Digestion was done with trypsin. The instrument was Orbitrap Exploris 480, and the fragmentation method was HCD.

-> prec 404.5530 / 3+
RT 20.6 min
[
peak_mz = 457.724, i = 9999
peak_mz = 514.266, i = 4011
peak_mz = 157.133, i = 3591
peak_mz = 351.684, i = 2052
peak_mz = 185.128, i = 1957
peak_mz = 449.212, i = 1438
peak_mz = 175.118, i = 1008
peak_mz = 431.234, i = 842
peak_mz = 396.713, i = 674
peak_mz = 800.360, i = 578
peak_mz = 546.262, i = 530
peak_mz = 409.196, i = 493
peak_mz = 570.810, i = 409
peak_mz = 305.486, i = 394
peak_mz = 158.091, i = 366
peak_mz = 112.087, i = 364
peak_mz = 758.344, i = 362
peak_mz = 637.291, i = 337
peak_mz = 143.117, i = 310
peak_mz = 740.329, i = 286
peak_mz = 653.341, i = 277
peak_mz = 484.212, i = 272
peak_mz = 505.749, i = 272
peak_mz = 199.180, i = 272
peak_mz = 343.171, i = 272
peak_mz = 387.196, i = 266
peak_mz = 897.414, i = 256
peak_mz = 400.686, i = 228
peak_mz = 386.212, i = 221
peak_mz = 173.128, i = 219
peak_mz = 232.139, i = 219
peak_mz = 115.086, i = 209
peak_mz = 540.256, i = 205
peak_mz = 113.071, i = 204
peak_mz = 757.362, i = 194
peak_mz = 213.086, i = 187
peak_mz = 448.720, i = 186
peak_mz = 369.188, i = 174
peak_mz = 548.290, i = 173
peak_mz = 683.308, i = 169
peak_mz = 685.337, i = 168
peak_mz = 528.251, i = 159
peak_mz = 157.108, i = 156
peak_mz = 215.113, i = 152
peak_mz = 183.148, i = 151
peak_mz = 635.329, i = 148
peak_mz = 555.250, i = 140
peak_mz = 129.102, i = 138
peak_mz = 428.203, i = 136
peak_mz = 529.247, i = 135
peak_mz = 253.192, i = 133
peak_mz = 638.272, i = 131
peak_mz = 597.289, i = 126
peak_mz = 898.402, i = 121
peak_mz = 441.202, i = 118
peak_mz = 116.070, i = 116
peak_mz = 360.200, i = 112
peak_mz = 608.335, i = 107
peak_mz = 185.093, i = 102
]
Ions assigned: 175.12 (y1) | 232.14 (y2) | 360.20 (y3) | 431.23 (y4) | 546.26 (y5) | 351.68 (y6^2) | 409.20 (y7^2) | 457.72 (y8^2) | 305.49 (y8^3) | 514.27 (y9^2) | 570.81 (y10^2) | 185.13 (b2) | 157.11 (y1-H2O) | 158.09 (y1-NH3) | 215.11 (y2-NH3) | 343.17 (y3-NH3) | 528.25 (y5-H2O) | 685.34 (y6-NH3) | 800.36 (y7-NH3) | 400.69 (y7-NH3^2) | 897.41 (y8-NH3) | 448.72 (y8-H2O^2) | 449.21 (y8-NH3^2) | 505.75 (y9-NH3^2) | 157.13 (a2) | 185.09 (int PD-CO) | 213.09 (int PD) | 369.19 (int PDR) | 484.21 (int PDRD) | 555.25 (int PDRDA) | 683.31 (int PDRDAQ) | 112.09 (imm. R-NH3)
Top candidate: ALIPDRDAQGR, 0.99
Modifications: none
Mass error: -3.8 ppm
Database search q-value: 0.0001
Neutral mass: 1210.637 Da
Stretches of unproven order: none